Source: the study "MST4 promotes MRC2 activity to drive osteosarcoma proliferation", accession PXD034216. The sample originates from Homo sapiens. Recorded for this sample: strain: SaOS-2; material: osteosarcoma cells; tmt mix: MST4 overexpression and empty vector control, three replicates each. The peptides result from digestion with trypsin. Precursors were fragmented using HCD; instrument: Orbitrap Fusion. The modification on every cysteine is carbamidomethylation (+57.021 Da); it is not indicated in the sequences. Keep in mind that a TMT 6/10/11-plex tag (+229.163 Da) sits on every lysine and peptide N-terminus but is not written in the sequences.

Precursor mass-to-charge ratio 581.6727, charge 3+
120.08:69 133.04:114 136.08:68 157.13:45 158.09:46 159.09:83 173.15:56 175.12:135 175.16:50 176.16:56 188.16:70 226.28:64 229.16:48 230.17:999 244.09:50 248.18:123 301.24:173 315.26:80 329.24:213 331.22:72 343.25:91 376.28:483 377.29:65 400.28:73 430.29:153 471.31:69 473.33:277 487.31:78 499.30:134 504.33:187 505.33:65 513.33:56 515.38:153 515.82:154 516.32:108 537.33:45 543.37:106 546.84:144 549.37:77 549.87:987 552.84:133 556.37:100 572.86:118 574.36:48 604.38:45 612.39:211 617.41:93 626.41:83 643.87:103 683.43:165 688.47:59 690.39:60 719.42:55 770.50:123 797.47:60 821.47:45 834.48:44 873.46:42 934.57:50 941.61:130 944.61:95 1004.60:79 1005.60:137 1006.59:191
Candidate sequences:
  TPALANEEALQK (almost certain, 99%)
Chemical formula: C71[13C]8H133N17[15N]2O24
Precursor error: -1.0 ppm
Matched intensity: 32%
Bonds covered: 9 of 11
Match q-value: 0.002
Measured neutral mass: 1741.996 Da
What each peak is: 230.17 -> cleaved tag | 331.22 -> b1 | 376.28 -> y1 | 400.28 -> a2 | 471.31 -> a3 | 487.31 -> y2-NH3 | 499.30 -> b3 | 504.33 -> y2 | 612.39 -> b4 | 617.41 -> y3 | 683.43 -> b5 | 688.47 -> y4 | 797.47 -> b6